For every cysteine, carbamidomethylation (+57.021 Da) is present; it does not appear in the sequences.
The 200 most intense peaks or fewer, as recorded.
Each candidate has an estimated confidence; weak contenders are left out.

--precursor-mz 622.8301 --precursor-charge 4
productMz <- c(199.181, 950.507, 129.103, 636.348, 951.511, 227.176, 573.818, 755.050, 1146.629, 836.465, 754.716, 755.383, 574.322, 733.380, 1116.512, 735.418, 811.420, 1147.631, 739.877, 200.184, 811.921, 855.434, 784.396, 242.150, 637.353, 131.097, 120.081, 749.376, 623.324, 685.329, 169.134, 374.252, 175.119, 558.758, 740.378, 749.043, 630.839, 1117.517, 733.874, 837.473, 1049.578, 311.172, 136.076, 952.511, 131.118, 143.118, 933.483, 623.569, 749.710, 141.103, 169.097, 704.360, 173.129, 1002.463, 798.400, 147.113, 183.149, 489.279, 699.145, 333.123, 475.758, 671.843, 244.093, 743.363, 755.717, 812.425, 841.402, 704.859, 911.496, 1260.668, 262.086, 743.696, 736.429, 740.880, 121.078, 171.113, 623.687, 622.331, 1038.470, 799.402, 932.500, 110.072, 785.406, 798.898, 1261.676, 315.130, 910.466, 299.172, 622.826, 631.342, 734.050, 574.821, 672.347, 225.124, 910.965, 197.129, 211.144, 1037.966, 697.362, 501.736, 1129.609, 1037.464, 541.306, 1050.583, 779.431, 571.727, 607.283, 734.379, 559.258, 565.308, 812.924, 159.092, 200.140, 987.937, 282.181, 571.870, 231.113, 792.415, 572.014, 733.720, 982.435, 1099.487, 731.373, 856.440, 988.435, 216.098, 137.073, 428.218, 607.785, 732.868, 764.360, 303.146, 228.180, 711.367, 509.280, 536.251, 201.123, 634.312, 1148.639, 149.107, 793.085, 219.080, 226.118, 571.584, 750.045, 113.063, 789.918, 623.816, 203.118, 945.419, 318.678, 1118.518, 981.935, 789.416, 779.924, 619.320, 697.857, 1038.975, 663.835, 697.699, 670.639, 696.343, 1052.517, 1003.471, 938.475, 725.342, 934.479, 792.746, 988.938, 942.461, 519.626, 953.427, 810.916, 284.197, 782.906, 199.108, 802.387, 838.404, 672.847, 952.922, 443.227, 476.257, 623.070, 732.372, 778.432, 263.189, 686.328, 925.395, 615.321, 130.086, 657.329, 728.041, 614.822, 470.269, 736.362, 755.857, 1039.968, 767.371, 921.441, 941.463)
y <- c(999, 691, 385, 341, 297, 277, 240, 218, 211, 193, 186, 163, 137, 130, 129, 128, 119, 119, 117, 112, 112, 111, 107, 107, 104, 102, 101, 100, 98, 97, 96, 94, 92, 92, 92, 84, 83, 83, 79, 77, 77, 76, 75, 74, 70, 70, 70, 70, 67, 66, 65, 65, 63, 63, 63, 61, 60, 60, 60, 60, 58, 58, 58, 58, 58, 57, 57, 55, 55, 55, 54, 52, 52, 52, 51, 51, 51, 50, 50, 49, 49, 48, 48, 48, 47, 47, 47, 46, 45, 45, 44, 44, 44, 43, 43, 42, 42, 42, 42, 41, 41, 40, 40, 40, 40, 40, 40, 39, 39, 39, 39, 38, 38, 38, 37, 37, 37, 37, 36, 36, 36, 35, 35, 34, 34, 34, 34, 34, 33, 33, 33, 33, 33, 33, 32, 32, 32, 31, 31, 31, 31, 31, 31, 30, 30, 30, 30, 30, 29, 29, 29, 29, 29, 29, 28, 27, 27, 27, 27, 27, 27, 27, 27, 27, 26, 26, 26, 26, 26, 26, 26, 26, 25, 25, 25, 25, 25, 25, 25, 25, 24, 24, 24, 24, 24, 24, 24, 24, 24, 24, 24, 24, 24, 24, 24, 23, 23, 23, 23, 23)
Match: LIGDAAKNQVAM(ox)NPVNTVFDAKR
Confidence: very high
Not ruled out: none found
Modified residues: oxidation on M12 | Precursor mass error: +0.4 ppm | Explained intensity: 57% | Neutral mass: 2487.291 Da
Ions assigned:
- imm(F), 120.081
- int IG-CO, 143.118
- int PV-CO, 169.134
- int IG, 171.113
- int TV-CO, 173.129
- y1, 175.119
- int PV, 197.129
- a2, 199.181
- int AK, 200.140
- a2 M+1, 200.184
- int TV, 201.123
- int NT, 216.098
- int AM(ox), 219.080
- b2, 227.176
- b2 M+1, 228.180
- int GDA, 244.093
- int M(ox)N, 262.086
- b3, 284.197
- int QVA, 299.172
- int NPV, 311.172
- int GDAA, 315.130
- y5^2+, 318.678
- int AM(ox)N, 333.123
- y3, 374.252
- int KNQV, 470.269
- y8^2+, 475.758
- y8^2+ M+1, 476.257
- y4, 489.279
- y10-NH3^2+, 565.308
- y10^2+, 573.818
- y10^2+ M+1, 574.322
- y10^2+ M+2, 574.821
- b12^2+, 614.822
- b12^2+ M+1, 615.321
- y5-NH3, 619.320
- p^4+, 622.826
- p^4+ M+1, 623.070
- y11^2+, 630.839
- y11^2+ M+1, 631.342
- y5, 636.348
- y5 M+1, 637.353
- b13^2+, 671.843
- b13^2+ M+1, 672.347
- b13^2+ M+2, 672.847
- y19^3+, 697.362
- y19^3+ M+1, 697.699
- y12^2+, 704.360
- y12^2+ M+1, 704.859
- b14-H2O^2+, 711.367
- y6, 735.418
- y6 M+1, 736.429
- y13^2+, 739.877
- y13^2+ M+1, 740.378
- y13^2+ M+2, 740.880
- y21^3+, 754.716
- y21^3+ M+1, 755.050
- y21^3+ M+2, 755.383
- y21^3+ M+3, 755.717
- y14^2+, 789.416
- y14^2+ M+1, 789.918
- y22^3+, 792.415
- y22^3+ M+1, 792.746
- y22^3+ M+2, 793.085
- y7, 836.465
- y7 M+1, 837.473
- y16^2+, 910.466
- y16^2+ M+1, 910.965
- b9, 911.496
- y8-H2O, 932.500
- y8-NH3, 933.483
- y8-NH3 M+1, 934.479
- y8, 950.507
- y8 M+1, 951.511
- y8 M+2, 952.511
- y9, 1049.578
- y9 M+1, 1050.583
- y10-NH3, 1129.609
- y10, 1146.629
- y10 M+1, 1147.631
- y10 M+2, 1148.639
- y11, 1260.668
- y11 M+1, 1261.676

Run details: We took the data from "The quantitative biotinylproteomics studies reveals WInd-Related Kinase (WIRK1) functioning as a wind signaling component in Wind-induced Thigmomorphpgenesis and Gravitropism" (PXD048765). Biological source: Arabidopsis thaliana. Aerial tissue urea extraction, streptavidin enrichment of biotinylproteins, SDS-PAGE in-gel trypsin digestion, streptavidin enrichment of biotinylpeptides, C18 nanoLC, Orbitrap Fusion Lumos, HCD, data-dependent acquisition. Recorded for this sample: material: aerial parts; treatment: wind 4 m/s for 5 min; genotype: MKK1-TurboID transgenic. Instrument: Orbitrap Fusion Lumos.